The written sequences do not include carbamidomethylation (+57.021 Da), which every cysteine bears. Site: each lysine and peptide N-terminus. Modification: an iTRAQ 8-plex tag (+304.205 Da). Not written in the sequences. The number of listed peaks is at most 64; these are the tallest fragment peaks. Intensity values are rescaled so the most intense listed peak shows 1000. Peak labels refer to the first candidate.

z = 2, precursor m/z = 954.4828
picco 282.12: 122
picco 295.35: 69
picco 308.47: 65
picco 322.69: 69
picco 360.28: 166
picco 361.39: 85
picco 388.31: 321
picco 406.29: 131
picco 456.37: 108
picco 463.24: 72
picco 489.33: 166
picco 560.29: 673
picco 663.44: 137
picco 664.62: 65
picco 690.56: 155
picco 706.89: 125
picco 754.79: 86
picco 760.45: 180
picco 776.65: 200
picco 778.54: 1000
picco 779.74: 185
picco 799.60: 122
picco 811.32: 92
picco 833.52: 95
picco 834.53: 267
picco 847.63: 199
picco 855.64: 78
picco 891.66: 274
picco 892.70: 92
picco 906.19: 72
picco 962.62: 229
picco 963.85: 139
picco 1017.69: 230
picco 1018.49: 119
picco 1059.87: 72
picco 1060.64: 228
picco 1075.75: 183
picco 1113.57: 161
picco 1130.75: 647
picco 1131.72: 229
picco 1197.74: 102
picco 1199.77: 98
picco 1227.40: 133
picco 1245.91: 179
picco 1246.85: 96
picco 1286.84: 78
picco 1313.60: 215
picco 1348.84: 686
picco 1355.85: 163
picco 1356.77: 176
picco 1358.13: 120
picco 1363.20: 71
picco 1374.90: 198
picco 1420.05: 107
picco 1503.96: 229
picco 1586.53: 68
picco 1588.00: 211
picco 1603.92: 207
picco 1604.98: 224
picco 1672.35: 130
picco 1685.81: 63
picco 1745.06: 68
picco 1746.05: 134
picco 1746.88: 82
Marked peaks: 360.28 [y_3], 388.31 [y_7++], 406.29 [b_1], 489.33 [y_4], 560.29 [y_5], 663.44 [b_3], 664.62 [b_3 13C], 760.45 [b_4-H2O], 778.54 [b_4], 779.74 [b_4 13C], 833.52 [y_8], 891.66 [b_5], 892.70 [b_5 13C], 962.62 [b_6], 1017.69 [y_10], 1018.49 [y_10 13C], 1075.75 [b_7], 1130.75 [y_11], 1131.72 [y_11 13C], 1348.84 [b_10], 1355.85 [y_13-H2O], 1356.77 [y_13-NH3], 1588.00 [b_13-H2O]
Top hit: TEQDLALGTDAEGQR 0.99
Formula: C71[13C]7H130N23[15N]O31 | Monoisotopic mass: 1906.9539 Da | Error: -1.5 ppm | Explained intensity: 55% | Cleavages seen: 10 of 14 | Protein: Syntaxin binding protein 3 (Stxbp3, Q99PV2) | Position in protein: 368-382 | Measured neutral mass: 1906.951 Da | Order not fixed by the main ion series: E2-Q3, T9-D10, G13-R15

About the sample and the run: The specimen is from Rattus rattus. Conditions of this sample: material: INS-1E insulinoma cells; strain: INS-1E. The peptides come from proteins digested with trypsin. Instrument = LTQ Orbitrap Velos; fragmentation = CID. Low-resolution MS/MS; allow 0.5 m/z on fragment masses.